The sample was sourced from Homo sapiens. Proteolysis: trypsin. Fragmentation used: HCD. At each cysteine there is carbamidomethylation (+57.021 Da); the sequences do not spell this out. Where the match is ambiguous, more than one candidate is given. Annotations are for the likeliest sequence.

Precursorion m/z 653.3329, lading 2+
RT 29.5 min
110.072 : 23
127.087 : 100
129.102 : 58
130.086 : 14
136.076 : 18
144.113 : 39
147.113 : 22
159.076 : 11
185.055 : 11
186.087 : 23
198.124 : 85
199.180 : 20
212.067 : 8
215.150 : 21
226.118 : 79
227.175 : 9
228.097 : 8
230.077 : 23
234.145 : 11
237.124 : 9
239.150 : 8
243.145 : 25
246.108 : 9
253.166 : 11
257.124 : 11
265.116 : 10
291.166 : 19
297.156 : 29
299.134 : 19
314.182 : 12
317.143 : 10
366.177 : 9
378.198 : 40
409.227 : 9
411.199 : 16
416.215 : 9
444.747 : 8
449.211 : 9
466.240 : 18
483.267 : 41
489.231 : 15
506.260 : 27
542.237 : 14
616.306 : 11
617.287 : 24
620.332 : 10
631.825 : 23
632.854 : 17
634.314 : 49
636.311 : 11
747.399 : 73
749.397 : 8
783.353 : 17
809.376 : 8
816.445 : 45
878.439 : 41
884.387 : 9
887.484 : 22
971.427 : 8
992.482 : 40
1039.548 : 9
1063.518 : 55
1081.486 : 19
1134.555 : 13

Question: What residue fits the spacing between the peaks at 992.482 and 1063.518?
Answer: The peaks are 71.036 apart, matching alanine (A) with residue mass 71.037.

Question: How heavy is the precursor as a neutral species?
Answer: That works out to 1304.651 Da: (m/z − 1.00728) × 2.

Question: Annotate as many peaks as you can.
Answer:
129.102 → y1-H2O
130.086 → y1-NH3
144.113 → a1
147.113 → y1
186.087 → int AN
215.150 → a2
226.118 → b2-NH3
234.145 → y2
243.145 → b2
257.124 → int QQ
291.166 → y3
297.156 → b3-NH3
314.182 → b3
378.198 → y4
411.199 → b4-NH3
489.231 → y5-NH3
506.260 → y5
542.237 → b5-NH3
616.306 → y6-H2O
617.287 → y6-NH3
634.314 → y6
747.399 → y7
878.439 → y8
992.482 → y9
1063.518 → y10
1134.555 → y11

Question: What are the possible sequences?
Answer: [Carbamyl]-KAANMLQQSGSK (almost certain, 99%)
Likely interfering peptide: TGSAVAPVHPPNR (2+), giving b2 159.076, b3 246.108, b4 317.143, b5 416.215, y4 483.267, y7 816.445, y8 887.484